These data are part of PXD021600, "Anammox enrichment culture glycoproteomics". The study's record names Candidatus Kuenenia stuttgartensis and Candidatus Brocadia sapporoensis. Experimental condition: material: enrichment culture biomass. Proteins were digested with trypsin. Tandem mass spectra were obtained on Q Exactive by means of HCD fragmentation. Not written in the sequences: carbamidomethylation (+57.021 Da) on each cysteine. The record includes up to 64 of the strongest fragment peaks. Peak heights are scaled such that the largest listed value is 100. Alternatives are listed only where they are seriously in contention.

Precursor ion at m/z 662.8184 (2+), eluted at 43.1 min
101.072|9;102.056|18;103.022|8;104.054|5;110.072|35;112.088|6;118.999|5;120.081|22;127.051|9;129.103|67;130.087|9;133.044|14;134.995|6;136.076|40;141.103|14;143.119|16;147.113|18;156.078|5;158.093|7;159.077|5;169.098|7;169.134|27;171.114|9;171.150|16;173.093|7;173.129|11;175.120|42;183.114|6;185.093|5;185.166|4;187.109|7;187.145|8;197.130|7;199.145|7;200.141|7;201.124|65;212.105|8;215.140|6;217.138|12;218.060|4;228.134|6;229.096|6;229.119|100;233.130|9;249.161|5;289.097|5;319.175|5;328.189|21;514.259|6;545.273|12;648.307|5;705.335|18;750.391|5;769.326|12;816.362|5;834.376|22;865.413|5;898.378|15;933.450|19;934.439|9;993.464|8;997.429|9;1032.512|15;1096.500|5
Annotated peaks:
y1 +R 175.120
y6 769.326
y7 +E 898.378
y8 +V 997.429
y9 +V 1096.500
b2 +VE 229.119
b3 +V 328.189
y1-NH3 158.093
y5-CH4SO 648.307
y6-CH4SO 705.335
y7-CH4SO 834.376
y8-CH4SO 933.450
y9-CH4SO 1032.512
a2 201.124
imm(Q) 101.072
imm(E) 102.056
imm(M) 104.054
imm(R-NH3) 112.088
imm(F) 120.081
Interpretation: VEVVEGM[Oxidation]QFDR [0.99]
Formula: C56H89N15O20S | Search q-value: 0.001 | Order not fixed by the main ion series: V1-E2, G6-D10